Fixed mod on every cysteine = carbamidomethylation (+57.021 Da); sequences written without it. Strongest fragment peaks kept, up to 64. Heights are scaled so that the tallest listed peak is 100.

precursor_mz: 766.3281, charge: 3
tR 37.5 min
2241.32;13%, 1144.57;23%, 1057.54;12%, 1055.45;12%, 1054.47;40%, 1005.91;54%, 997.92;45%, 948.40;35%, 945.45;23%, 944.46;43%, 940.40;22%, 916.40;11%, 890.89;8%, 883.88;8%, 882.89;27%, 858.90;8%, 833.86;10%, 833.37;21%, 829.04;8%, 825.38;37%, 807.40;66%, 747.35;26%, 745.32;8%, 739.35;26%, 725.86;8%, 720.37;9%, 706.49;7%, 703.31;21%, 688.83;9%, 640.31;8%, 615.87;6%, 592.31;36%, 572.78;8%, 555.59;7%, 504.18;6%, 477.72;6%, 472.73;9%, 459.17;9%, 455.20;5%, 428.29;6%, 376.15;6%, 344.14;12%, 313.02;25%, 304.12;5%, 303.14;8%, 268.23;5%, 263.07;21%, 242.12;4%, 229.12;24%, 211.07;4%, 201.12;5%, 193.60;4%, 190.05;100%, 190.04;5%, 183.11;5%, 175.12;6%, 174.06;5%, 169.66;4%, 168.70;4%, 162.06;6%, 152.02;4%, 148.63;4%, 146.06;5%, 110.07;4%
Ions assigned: 175.12 (y1); 592.31 (y6); 720.37 (y7); 807.40 (y8); 944.46 (y9); 472.73 (y9²⁺); 1057.54 (y10); 1144.57 (y11); 572.78 (y11²⁺); 688.83 (y13²⁺); 739.35 (y14²⁺); 825.38 (y16²⁺); 882.89 (y17²⁺); 940.40 (y18²⁺); 997.92 (y19²⁺); 1054.47 (y20²⁺); 703.31 (y20³⁺); 190.05 (b1); 303.14 (b2); 162.06 (a1); 183.11 (SL-H2O internal); 201.12 (SL internal); 229.12 (LD internal); 344.14 (LDD internal); 459.17 (LDDD internal); 110.07 (imm H)
Peptide candidates: {"[Acetyl]-M[Oxidation]LDDDGDTTMSLHSQGSATTR": "confident"}
Formula: C89H145N27O40S2; Calculated monoisotopic mass: 2295.9584 Da; Precursor error: +1.8 ppm; Cleavages seen: 14 of 20; Taxon: Homo sapiens; Neutral mass: 2295.962 Da

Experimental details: Species sampled: Homo sapiens. Tandem mass spectra were obtained by HCD.